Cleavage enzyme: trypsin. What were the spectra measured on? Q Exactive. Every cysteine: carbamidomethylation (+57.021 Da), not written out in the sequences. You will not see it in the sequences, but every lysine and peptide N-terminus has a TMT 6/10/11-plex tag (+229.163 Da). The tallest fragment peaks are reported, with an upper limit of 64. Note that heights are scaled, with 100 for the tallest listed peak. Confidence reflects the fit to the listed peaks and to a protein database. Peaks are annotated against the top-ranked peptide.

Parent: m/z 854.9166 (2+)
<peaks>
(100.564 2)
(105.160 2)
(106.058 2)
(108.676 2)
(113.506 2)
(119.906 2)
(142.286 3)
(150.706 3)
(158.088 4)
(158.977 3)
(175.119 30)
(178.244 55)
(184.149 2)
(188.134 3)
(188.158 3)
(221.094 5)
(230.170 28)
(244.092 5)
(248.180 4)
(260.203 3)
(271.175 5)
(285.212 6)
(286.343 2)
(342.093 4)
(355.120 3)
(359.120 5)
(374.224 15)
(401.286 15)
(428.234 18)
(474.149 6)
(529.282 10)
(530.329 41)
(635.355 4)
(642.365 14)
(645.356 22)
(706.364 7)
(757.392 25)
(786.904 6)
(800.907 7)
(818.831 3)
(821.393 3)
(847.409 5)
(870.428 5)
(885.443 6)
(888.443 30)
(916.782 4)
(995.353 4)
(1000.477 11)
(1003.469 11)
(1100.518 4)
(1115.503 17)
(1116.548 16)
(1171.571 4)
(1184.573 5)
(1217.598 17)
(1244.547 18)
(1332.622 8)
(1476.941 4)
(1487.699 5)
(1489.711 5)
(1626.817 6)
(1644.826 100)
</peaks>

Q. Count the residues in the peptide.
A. 12 amino acid residues.

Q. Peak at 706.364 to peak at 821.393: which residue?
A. The interval measures 115.029 and matches aspartate (D), residue mass 115.027.

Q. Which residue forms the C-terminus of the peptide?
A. That is arginine (R).

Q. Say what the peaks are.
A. 175.119 [y1 +R]; 401.286 [y3 +LI]; 530.329 [y4 +E]; 645.356 [y5 +D]; 888.443 [y7 +QD]; 1003.469 [y8 +D]; 1116.548 [y9 +I]; 1217.598 [y10 +T]; 1332.622 [y11 +D]; 706.364 [b4]; 821.393 [b5 +D]; 271.175 [y2-NH3]; 870.428 [y7-H2O]; 428.234 [b2-CH4SO]; 529.282 [b3-CH4SO]; 642.365 [b4-CH4SO]; 757.392 [b5-CH4SO]; 1000.477 [b7-CH4SO]; 1115.503 [b8-CH4SO]; 1244.547 [b9-CH4SO]; 359.120 [internal DQD]; 474.149 [internal DQDD]; 230.170 [intact tag]

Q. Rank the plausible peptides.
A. M(+15.99)DTIDQDDELIR
Chance of being right: 99%
Runners-up: none in contention

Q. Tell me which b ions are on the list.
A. b4 and b5.

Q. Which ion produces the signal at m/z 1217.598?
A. m/z 1217.598 is assigned as y10, that is, the last 10 residues (TIDQDDELIR), charge 1+.